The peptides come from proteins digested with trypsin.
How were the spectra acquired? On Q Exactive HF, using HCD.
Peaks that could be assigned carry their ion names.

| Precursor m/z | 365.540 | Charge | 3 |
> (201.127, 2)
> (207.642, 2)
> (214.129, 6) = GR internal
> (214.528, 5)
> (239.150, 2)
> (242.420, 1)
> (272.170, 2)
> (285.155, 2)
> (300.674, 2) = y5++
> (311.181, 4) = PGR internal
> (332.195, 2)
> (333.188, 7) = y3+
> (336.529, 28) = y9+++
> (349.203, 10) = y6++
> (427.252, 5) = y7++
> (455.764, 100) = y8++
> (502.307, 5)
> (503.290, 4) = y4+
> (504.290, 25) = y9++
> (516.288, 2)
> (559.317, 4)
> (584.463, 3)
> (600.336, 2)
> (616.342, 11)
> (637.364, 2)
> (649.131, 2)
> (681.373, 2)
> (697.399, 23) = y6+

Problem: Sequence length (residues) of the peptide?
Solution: 10 residues long.

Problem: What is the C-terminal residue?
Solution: Residue: arginine (R).

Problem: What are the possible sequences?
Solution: SPGRPPK[Acetyl]SAR (99%)